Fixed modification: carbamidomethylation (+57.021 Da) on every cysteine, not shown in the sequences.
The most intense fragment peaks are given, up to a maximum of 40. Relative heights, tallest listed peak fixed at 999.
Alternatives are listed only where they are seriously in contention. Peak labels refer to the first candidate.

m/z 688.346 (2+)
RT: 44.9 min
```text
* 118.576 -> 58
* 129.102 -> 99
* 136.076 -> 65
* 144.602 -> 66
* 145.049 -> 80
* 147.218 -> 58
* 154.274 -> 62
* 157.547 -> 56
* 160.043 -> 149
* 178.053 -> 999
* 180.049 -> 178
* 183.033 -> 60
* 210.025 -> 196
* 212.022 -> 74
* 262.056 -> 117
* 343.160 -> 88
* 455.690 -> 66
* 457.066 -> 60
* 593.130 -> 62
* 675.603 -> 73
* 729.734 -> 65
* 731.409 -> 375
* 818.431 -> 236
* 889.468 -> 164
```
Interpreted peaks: y7 = 731.41; y8 = 818.43; y9 = 889.47; b4 = 343.16
Match: LGGDGSASPTASTVR
ID confidence: 0.90
Close rivals: n/a
PTMs: none; Theoretical neutral mass: 1374.6739 Da; Bond coverage: 4 of 14; Neutral mass: 1374.677 Da; Stretches of unproven order: L1-D4, G5-S6, P9-R15

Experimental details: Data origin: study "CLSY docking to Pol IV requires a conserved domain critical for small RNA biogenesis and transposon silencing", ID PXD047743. organism=Arabidopsis thaliana. Flower tissue immunoprecipitation, methanol/ammonium acetate precipitation, reduction, alkylation, trypsin digestion; Easy-nanoLC-1000 coupled to Q-Exactive Plus, data-dependent acquisition, 160 min gradient. Sample details: material: flowers, immunoprecipitated. Enzyme: trypsin.